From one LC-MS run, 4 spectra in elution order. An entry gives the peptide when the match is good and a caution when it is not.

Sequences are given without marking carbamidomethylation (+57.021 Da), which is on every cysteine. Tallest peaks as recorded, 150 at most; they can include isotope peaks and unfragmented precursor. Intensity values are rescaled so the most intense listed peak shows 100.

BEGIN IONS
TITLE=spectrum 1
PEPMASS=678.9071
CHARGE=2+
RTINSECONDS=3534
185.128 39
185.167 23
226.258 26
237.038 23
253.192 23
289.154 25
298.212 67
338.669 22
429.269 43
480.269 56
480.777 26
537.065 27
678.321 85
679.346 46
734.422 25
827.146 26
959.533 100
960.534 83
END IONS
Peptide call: unassigned

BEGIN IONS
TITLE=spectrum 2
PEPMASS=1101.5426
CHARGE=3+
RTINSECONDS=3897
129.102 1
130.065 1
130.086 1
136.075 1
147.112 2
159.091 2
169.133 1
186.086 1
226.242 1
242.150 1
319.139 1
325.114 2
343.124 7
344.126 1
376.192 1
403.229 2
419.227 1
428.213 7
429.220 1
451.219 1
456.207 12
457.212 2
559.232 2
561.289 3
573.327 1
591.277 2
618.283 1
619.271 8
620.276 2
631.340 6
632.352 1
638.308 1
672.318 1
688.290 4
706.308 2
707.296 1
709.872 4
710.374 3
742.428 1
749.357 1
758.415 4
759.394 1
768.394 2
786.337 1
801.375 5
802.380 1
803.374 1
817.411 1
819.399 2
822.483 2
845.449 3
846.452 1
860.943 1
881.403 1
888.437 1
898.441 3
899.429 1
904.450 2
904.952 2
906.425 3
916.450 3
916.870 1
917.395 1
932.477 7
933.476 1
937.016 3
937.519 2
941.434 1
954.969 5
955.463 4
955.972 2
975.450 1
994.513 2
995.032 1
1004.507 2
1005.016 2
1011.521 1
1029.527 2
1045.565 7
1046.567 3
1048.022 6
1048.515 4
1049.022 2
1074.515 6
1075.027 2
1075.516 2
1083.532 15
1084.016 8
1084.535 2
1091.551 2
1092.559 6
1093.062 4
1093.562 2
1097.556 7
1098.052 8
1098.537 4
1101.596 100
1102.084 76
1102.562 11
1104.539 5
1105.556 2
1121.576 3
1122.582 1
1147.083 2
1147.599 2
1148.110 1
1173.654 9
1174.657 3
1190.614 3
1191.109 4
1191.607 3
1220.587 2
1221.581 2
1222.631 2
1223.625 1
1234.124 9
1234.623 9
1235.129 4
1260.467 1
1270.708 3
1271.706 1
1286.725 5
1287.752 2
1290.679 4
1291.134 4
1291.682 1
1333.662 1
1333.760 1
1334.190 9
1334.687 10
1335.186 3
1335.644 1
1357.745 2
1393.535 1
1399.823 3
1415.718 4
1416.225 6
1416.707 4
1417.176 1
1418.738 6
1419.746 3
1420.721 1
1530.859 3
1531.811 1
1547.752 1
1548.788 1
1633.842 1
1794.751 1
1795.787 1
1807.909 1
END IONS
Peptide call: unknown

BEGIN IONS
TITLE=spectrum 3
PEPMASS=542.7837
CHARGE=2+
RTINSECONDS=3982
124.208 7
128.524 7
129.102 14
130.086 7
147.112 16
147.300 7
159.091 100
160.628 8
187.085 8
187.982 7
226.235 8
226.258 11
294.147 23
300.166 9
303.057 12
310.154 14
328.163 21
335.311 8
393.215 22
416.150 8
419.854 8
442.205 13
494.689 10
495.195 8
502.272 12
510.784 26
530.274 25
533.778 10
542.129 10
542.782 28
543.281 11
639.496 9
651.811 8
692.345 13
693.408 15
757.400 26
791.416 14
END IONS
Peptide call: [+27.9949]-LWNLHVM[+15.9949]K 85%; another sequence or form 15%
Assigned peaks:
129.102,y1-H2O
130.086,y1-NH3
147.112,y1
159.091,immonium W
294.147,y2
300.166,a2
310.154,b2-H2O
328.163,b2
393.215,y3
442.205,b3
510.784,precursor-CH4SO(2+)
530.274,y4
533.778,precursor-H2O(2+)
542.782,precursor(2+)
543.281,precursor(2+) isotope
692.345,b5
757.400,y6
791.416,b6

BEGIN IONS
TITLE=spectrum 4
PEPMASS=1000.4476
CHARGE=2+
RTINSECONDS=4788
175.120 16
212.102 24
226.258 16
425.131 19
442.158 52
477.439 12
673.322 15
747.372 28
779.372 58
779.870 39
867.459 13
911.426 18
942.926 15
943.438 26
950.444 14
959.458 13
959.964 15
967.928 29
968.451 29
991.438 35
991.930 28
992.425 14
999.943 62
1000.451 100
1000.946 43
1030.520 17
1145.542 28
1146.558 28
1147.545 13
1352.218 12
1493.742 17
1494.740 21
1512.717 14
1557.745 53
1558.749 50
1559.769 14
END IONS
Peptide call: NPDDPDTVDVIM[+15.9949]HMLDR via the M+1 peak 65%; NPDDPDTVDVIMHM[+15.9949]LDR via the M+1 peak 25%
The doubt is over which residue is modified.
Assigned peaks for the leading candidate:
175.120,y1
212.102,b2
425.131,b4-NH3
442.158,b4
673.322,y11(2+)
747.372,y13-CH4SO(2+)
779.372,y13(2+)
779.870,y13(2+) isotope
942.926,y16(2+)
991.438,precursor-NH3(2+)
999.943,precursor(2+)
1000.451,precursor(2+) isotope
1000.946,precursor(2+) 2nd isotope
1030.520,y8
1145.542,y9
1493.742,y13-CH4SO
1494.740,y13-CH4SO isotope
1557.745,y13
1558.749,y13 isotope

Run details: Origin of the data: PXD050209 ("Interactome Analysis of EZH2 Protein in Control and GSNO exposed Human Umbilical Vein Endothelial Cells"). Organism(s): Homo sapiens. Digested with trypsin. Setup: Orbitrap Exploris 240, HCD.